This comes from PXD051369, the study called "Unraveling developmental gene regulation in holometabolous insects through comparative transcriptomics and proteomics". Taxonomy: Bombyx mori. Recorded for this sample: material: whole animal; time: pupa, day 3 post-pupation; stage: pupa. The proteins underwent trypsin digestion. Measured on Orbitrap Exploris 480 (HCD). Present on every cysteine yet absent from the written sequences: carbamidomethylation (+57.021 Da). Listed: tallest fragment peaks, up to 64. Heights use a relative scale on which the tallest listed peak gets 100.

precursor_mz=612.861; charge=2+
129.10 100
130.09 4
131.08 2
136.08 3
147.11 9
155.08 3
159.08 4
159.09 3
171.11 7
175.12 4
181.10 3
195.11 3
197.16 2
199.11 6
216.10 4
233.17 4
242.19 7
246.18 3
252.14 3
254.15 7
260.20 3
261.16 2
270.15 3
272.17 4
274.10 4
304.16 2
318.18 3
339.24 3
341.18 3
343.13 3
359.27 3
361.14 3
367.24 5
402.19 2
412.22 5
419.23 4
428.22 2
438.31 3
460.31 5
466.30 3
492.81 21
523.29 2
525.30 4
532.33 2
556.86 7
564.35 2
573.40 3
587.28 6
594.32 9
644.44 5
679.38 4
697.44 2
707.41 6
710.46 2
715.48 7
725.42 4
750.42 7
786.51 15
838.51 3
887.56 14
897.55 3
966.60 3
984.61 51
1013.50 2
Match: SQWIHTVLLK (confidence 0.90)
Elemental formula: C58H93N15O14
Calculated monoisotopic mass: 1223.7026 Da
Cleavages seen: 5 of 9
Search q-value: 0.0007
Taxon: Bombyx mori
Assignments: 147.11 (y(1)); 260.20 (y(2)); 573.40 (y(5)); 710.46 (y(6)); 216.10 (b(2)); 129.10 (y(1)-H2O); 130.09 (y(1)-NH3); 159.09 (imm W)
Apparently also in the isolation window: IKPTAAALSLIK (2+, m/z 613.40): 242.19 (b(2)); 339.24 (b(3)); 460.31 (y(4)); 644.44 (y(6)); 715.48 (y(7)); 786.51 (y(8)); 887.56 (y(9)); 966.60 (b(10)); 984.61 (y(10))